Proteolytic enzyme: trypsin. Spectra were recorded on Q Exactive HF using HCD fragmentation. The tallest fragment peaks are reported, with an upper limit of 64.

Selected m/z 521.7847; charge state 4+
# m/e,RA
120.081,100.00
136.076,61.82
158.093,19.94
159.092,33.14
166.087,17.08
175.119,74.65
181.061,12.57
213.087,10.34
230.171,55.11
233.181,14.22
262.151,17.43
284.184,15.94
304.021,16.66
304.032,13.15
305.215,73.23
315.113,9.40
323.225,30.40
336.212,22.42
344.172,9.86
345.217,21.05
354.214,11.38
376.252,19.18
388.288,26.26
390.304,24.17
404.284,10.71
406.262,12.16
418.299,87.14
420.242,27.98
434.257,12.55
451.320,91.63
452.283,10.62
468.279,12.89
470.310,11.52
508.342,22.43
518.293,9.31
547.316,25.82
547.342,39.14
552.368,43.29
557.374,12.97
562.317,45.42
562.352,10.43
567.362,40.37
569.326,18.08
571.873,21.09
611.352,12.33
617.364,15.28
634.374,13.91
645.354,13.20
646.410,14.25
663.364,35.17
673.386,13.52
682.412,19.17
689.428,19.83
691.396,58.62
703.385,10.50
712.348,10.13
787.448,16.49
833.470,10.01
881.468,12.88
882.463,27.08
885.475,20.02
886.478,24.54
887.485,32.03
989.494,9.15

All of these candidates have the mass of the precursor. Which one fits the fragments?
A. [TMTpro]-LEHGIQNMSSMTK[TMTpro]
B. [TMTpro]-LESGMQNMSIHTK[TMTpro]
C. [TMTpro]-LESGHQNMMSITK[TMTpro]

Candidate B, [TMTpro]-LESGMQNMSIHTK[TMTpro].

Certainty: 0.99
Annotated peaks:
ion	m/z
y1	451.320
y2	552.368
y3	689.428
y3^2	345.217
b1	418.299
b2	547.342
b3	634.374
b4	691.396
y3-18^2	336.212
b4-18	673.386
a1	390.304
whole tag	305.215